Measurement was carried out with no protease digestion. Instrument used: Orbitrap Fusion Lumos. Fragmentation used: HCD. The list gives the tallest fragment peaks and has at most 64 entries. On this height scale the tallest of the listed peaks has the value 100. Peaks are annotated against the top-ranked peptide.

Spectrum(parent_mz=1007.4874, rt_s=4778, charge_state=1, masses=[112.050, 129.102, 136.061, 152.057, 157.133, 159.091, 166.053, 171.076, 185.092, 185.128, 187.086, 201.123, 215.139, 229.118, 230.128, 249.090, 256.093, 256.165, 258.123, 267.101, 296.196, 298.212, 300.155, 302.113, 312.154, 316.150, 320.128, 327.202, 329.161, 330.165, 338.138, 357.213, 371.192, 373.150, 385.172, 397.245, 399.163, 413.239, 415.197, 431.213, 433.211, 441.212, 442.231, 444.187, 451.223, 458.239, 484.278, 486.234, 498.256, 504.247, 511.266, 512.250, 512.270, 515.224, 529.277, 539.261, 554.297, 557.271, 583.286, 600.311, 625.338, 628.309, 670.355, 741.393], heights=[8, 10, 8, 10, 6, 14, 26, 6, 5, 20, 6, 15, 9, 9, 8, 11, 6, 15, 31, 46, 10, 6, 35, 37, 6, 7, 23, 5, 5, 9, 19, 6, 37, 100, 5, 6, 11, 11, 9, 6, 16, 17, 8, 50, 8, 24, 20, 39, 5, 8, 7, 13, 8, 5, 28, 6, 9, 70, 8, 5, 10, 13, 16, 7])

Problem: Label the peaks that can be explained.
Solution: y1 = 166.053 | y2 = 267.101 | y3 = 338.138 | y4 = 451.223 | b2 = 258.123 | b3 = 373.150 | b4 = 486.234 | b5 = 557.271 | b6 = 670.355 | b7 = 741.393 | y2-H2O = 249.090 | y3-H2O = 320.128 | y4-H2O = 433.211 | y5-H2O = 504.247 | b5-H2O = 539.261 | a2 = 230.128 | a4 = 458.239 | a5 = 529.277 | internal IA-CO = 157.133 | internal IA = 185.128 | internal DI-CO = 201.123 | internal DI = 229.118 | internal AIA = 256.165 | internal IAI = 298.212 | internal DIA = 300.155 | internal WD = 302.113 | internal AIAT = 357.213 | internal DIAI = 413.239 | internal WDI = 415.197 | Imm-W = 159.091

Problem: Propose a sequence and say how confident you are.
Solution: AWDIAIATM[Oxidation]
Posterior probability: 99%
Lower-ranked matches: none found

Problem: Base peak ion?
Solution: The ion b3 gives the peak at m/z 373.150; it corresponds to the first 3 residues (AWD), charge 1+.

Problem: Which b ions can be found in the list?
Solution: b2, b3, b4, b5, b6 and b7.

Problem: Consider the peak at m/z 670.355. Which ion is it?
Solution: m/z 670.355, ion b6, the first 6 residues (AWDIAI), charge 1+.